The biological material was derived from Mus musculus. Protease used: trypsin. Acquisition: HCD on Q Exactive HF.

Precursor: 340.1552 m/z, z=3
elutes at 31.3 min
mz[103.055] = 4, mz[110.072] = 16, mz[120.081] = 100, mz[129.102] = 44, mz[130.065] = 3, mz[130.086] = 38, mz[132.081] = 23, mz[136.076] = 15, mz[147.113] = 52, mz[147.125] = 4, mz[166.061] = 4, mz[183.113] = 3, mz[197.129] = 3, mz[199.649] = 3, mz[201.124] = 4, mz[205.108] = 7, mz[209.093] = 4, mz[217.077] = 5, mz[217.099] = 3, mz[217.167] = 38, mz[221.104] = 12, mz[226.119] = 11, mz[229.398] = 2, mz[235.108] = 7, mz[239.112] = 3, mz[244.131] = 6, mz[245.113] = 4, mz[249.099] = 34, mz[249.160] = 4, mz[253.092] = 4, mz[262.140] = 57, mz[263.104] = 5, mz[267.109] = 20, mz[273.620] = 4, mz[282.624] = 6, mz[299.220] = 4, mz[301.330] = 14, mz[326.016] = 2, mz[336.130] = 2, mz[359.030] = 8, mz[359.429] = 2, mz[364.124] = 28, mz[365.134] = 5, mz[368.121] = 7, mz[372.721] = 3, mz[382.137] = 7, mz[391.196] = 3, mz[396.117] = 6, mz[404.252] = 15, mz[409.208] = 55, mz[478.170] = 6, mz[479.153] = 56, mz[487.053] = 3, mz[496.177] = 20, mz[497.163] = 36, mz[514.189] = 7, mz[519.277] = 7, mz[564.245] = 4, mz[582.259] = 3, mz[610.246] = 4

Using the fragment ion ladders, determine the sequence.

The precursor has m/z 340.1552 and charge 3+, which gives a neutral mass of 1017.444 Da.

Take water plus a proton (19.018) as the start and read the y series from the C-terminus:
y1 147.113: +128.095 = K
y2 262.140: +115.027 = D
y3 409.208: +147.068 = F
From the final y ion to the full peptide (MH+): 609.24 = a gap (residues unknown)

b ladder, read from the N-terminal end, beginning with a proton (1.007):
b2 267.109: +266.102 = perhaps E + H (order unknown)
b3 382.137: +115.028 = D
b4 497.163: +115.026 = D
b5 610.246: +113.083 = L/I
Step from the last b ion to MH+ less water: 390.19 = a gap (residues unknown)

What the steps support is <266.102>DDLFDK; they leave the rest open. Any L could be I.

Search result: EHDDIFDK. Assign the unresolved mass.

- EH: calculated 266.102, observed 266.102
Its calculated mass is 1017.440 Da, and the precursor gives 1017.444.

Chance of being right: 99%
Ions assigned: 147.11 y1, 262.14 y2, 409.21 y3, 205.11 y3++, 267.11 b2, 382.14 b3, 497.16 b4, 610.25 b5, 129.10 y1-H2O, 130.09 y1-NH3, 244.13 y2-H2O, 245.11 y2-NH3, 391.20 y3-H2O, 249.10 b2-H2O, 364.12 b3-H2O, 479.15 b4-H2O, 239.11 a2, 235.11 int. FD-CO, 253.09 int. HD, 263.10 int. FD, 368.12 int. HDD, 110.07 H immonium, 120.08 F immonium